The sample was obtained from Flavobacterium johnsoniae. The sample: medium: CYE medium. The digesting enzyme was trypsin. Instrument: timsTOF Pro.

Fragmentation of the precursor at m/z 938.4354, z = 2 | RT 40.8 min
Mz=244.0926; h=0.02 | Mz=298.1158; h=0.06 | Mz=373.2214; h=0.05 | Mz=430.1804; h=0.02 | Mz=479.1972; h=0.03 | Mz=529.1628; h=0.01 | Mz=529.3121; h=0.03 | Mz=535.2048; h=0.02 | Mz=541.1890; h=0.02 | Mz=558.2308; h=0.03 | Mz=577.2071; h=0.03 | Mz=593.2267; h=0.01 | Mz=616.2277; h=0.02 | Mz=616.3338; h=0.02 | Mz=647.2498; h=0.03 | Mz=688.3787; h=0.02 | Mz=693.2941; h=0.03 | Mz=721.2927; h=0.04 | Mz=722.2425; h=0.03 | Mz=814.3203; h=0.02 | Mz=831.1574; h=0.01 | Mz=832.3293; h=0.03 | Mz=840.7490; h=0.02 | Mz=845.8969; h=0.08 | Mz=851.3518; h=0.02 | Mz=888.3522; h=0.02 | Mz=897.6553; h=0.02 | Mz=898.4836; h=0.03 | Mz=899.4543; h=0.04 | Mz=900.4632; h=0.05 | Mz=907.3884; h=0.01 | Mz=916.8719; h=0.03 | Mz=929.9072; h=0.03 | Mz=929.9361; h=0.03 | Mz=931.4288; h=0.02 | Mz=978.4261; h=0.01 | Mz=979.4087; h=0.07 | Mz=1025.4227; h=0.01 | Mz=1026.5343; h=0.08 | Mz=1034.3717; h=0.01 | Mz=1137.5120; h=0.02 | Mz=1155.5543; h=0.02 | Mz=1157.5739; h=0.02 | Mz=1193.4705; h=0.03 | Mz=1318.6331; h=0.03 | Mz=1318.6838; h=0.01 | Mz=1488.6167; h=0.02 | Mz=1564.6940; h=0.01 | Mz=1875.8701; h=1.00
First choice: WQDQYGAGAPN(deam)ASGVPTR
Match probability: 0.55
Precursor neutral mass: 1874.856 Da
Peak labels:
Mz=244.0926; h=0.02; assignment=n/a | Mz=298.1158; h=0.06; assignment=b2-NH3 | Mz=373.2214; h=0.05; assignment=y3 | Mz=430.1804; h=0.02; assignment=b3 | Mz=479.1972; h=0.03; assignment=n/a | Mz=529.1628; h=0.01; assignment=n/a | Mz=529.3121; h=0.03; assignment=y5 | Mz=535.2048; h=0.02; assignment=n/a | Mz=541.1890; h=0.02; assignment=n/a | Mz=558.2308; h=0.03; assignment=b4 | Mz=577.2071; h=0.03; assignment=n/a | Mz=593.2267; h=0.01; assignment=n/a | Mz=616.2277; h=0.02; assignment=n/a | Mz=616.3338; h=0.02; assignment=y6 | Mz=647.2498; h=0.03; assignment=n/a | Mz=688.3787; h=0.02; assignment=n/a | Mz=693.2941; h=0.03; assignment=a5 | Mz=721.2927; h=0.04; assignment=b5 | Mz=722.2425; h=0.03; assignment=n/a | Mz=814.3203; h=0.02; assignment=n/a | Mz=831.1574; h=0.01; assignment=n/a | Mz=832.3293; h=0.03; assignment=b7-NH3 | Mz=840.7490; h=0.02; assignment=n/a | Mz=845.8969; h=0.08; assignment=n/a | Mz=851.3518; h=0.02; assignment=n/a | Mz=888.3522; h=0.02; assignment=b8-H2O | Mz=897.6553; h=0.02; assignment=n/a | Mz=898.4836; h=0.03; assignment=n/a | Mz=899.4543; h=0.04; assignment=y9 | Mz=900.4632; h=0.05; assignment=n/a | Mz=907.3884; h=0.01; assignment=n/a | Mz=916.8719; h=0.03; assignment=n/a | Mz=929.9072; h=0.03; assignment=p-NH3^2 | Mz=929.9361; h=0.03; assignment=n/a | Mz=931.4288; h=0.02; assignment=n/a | Mz=978.4261; h=0.01; assignment=n/a | Mz=979.4087; h=0.07; assignment=n/a | Mz=1025.4227; h=0.01; assignment=n/a | Mz=1026.5343; h=0.08; assignment=n/a | Mz=1034.3717; h=0.01; assignment=n/a | Mz=1137.5120; h=0.02; assignment=n/a | Mz=1155.5543; h=0.02; assignment=y13 | Mz=1157.5739; h=0.02; assignment=n/a | Mz=1193.4705; h=0.03; assignment=n/a | Mz=1318.6331; h=0.03; assignment=y14 | Mz=1318.6838; h=0.01; assignment=n/a | Mz=1488.6167; h=0.02; assignment=n/a | Mz=1564.6940; h=0.01; assignment=n/a | Mz=1875.8701; h=1.00; assignment=p